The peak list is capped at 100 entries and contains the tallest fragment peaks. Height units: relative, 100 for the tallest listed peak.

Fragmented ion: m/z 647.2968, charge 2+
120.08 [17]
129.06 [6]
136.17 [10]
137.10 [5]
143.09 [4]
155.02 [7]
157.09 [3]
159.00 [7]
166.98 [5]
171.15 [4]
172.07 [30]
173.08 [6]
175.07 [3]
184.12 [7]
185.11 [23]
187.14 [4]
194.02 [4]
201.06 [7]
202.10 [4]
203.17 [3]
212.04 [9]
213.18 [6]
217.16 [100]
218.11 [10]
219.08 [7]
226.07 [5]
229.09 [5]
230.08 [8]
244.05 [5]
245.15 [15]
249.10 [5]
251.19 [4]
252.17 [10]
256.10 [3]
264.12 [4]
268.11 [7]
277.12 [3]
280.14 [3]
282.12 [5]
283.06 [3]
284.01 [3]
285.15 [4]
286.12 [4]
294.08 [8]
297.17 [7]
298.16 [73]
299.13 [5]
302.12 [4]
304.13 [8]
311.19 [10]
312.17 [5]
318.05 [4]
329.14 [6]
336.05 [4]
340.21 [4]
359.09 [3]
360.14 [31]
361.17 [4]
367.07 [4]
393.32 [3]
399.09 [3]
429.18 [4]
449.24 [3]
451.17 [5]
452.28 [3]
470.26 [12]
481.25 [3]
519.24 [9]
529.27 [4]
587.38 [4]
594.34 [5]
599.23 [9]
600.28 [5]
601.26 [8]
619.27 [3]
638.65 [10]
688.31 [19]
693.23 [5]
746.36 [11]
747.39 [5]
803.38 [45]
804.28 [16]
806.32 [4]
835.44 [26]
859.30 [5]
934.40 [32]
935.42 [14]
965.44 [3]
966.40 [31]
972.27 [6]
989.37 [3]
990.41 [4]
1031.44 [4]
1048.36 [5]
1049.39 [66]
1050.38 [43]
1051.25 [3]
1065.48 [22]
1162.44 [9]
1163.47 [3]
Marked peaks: a2 217.16 | y2 298.16 | y9 1049.39 | y7 803.38 | y9 13C 1050.38 | y8 934.40 | b3 360.14 | y1 185.11 | immonium F 120.08 | y7 13C 804.28 | b2 245.15 | y8 13C 935.42 | y4 470.26 | y6 746.36 | y5 599.23 | y10 1162.44 | y5 13C 600.28 | y6 13C 747.39 | b3 13C 361.17 | y9-18 1031.44 | b7-18 806.32 | y2-18 280.14 | y10 13C 1163.47
Top hit: MIDMGFEGDIR[Label:13C(6)15N(4)] - very high
Modifications: a heavy SILAC label on R11
Molecular formula: C48[13C]6H86N10[15N]4O18S2
Calculated monoisotopic mass: 1292.5769 Da
Precursor error: +1.7 ppm
Share of listed intensity explained: 52%

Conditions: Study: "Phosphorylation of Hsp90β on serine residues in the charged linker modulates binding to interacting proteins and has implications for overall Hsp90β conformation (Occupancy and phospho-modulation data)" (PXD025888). The sample is from Homo sapiens. Spectra from Orbitrap Fusion. Fragment m/z values are accurate only to about 0.5.